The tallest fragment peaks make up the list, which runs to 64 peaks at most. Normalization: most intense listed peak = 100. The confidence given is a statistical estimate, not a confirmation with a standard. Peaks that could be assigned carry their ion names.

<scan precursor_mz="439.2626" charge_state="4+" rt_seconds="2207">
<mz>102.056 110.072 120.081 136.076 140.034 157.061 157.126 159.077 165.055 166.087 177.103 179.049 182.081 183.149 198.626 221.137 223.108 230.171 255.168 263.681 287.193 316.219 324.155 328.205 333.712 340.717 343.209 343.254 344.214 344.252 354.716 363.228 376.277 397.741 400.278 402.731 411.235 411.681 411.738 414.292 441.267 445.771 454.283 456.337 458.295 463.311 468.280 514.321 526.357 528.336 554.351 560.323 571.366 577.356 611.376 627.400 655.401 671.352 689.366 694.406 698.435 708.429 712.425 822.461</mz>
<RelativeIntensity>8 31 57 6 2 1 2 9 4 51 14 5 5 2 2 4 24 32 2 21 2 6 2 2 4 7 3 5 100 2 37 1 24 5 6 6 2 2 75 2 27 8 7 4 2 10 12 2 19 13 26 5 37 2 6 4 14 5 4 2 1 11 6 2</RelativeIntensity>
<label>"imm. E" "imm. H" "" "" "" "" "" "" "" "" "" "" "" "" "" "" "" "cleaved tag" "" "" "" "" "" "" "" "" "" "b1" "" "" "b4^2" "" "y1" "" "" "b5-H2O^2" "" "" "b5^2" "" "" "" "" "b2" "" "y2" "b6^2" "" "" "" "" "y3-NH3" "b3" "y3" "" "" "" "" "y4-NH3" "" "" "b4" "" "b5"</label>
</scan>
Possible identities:
  [+229.1629]-ILDHNLLENSK[+229.1629] (confidence 0.99)
Mass error: +4.2 ppm; Explained intensity: 38%; From protein: Lumican (LUM, P51884); Protein positions: 96-106; Observed mass: 1753.021 Da

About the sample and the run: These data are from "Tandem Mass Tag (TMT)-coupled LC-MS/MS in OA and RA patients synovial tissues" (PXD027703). Organism: Homo sapiens. Conditions of this sample: run type: fraction series; material: synovial tissue; mixed groups: rheumatoid arthritis pools and osteoarthritis pools; extract: high pH reversed-phase peptide fraction. Proteolysis: trypsin. Instrument: Q Exactive; fragmentation: HCD.